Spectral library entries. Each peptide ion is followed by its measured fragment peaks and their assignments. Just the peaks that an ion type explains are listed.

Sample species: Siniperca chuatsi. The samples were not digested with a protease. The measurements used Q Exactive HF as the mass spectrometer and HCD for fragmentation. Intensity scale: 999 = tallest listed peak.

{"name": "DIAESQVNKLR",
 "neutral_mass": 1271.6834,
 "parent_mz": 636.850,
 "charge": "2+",
 "peaks": [[101.071, 82, "immonium Q"], [102.055, 261, "immonium E"], [175.119, 99, "y1"], [201.123, 999, "a2"], [229.118, 463, "b2"], [282.145, 89, "b3-H2O"], [300.155, 196, "b3"], [422.755, 121, "y7++"], [478.270, 75, "y8-H2O++"], [487.278, 83, "y8++"], [522.794, 328, "y9++"], [530.345, 90, "y4"], [628.331, 85, "parent-NH3++"], [629.415, 121, "y5"], [757.473, 92, "y6"], [844.501, 329, "y7"], [973.547, 185, "y8"], [1044.579, 298, "y9"]]}
Assignment confidence: 99%

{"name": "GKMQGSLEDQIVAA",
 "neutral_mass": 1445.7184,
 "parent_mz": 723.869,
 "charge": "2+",
 "peaks": [[101.071, 157, "immonium Q"], [104.053, 149, "immonium M"], [143.118, 194, "internal-VA-CO"], [161.092, 730, "y2"], [171.113, 647, "internal-VA"], [185.165, 102, "internal-IV-CO"], [186.124, 521, "b2"], [213.160, 113, "internal-IV"], [243.134, 70, "internal-LE"], [244.093, 374, "internal-DQ"], [260.161, 258, "y3"], [355.124, 83, "internal-EDQ-H2O"], [357.177, 128, "internal-DQI"], [373.135, 107, "internal-EDQ"], [428.194, 54, "b4-NH3"], [445.223, 181, "b4"], [473.718, 152, "b9++"], [486.219, 85, "internal-LEDQ"], [528.743, 118, "b10-H2O++"], [529.236, 99, "b10-NH3++"], [537.748, 292, "b10++"], [585.286, 133, "b11-H2O++"], [585.781, 72, "b11-NH3++"], [589.279, 113, "b6"], [594.290, 165, "b11++"], [702.364, 117, "b7"], [831.403, 206, "b8"], [928.425, 61, "b9-H2O"], [946.429, 176, "b9"], [1056.482, 102, "b10-H2O"], [1057.468, 119, "b10-NH3"], [1074.489, 999, "b10"], [1169.562, 78, "b11-H2O"], [1170.551, 108, "b11-NH3"], [1187.574, 564, "b11"], [1286.642, 97, "b12"]]}
Assignment confidence: 99%

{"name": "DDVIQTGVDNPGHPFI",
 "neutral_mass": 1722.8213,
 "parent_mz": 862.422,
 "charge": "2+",
 "peaks": [[101.071, 34, "immonium Q"], [110.072, 130, "immonium H"], [120.081, 43, "immonium F"], [185.165, 53, "internal-VI-CO"], [203.067, 31, "a2"], [212.103, 49, "internal-NP"], [213.160, 25, "internal-VI"], [217.133, 73, "internal-PF-CO"], [230.113, 61, "internal-QT"], [231.061, 264, "b2"], [235.120, 45, "internal-HP"], [242.150, 148, "internal-IQ"], [245.129, 112, "internal-PF"], [279.171, 31, "y2"], [292.140, 152, "internal-PGH"], [302.134, 225, "a3"], [330.130, 999, "b3"], [343.198, 36, "internal-IQT"], [376.223, 194, "y3"], [406.183, 67, "internal-NPGH"], [415.221, 29, "a4"], [443.213, 145, "b4"], [495.272, 68, "y4-H2O"], [513.284, 45, "y4"], [571.274, 26, "b5"], [632.309, 43, "y12-H2O++"], [667.357, 372, "y6"], [781.399, 100, "y7"], [896.428, 100, "y8"], [995.497, 48, "y9"], [1052.518, 173, "y10"], [1153.563, 212, "y11"], [1263.612, 40, "y12-H2O"], [1264.601, 127, "y12-NH3"], [1281.618, 50, "y12"]]}
Assignment confidence: 99%

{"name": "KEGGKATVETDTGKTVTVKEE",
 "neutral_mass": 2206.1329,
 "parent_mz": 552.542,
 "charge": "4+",
 "peaks": [[101.108, 158, "a1"], [102.055, 635, "immonium E"], [130.050, 321, "y1-H2O"], [148.061, 609, "y1"], [240.134, 659, "b2-H2O"], [258.145, 263, "b2"], [259.092, 990, "y2-H2O"], [277.103, 184, "y2"], [329.220, 156, "internal-KTV"], [405.198, 999, "y3"], [458.261, 222, "y8-H2O++"], [500.284, 236, "b5"], [504.264, 357, "y4"], [537.296, 189, "y10-H2O++"], [546.305, 430, "y10++"], [548.288, 336, "parent-NH3++++"], [550.276, 175, "b11-NH3++"], [558.784, 275, "b11++"], [571.320, 178, "b6"], [605.315, 867, "y5"], [645.337, 275, "y12-H2O++"], [654.344, 307, "y12++"], [693.691, 182, "y20+++"], [701.865, 169, "b14++"], [704.381, 406, "y6"], [709.849, 218, "y13-H2O++"], [718.857, 294, "y13++"], [805.434, 347, "y7"]]}
Assignment confidence: 99%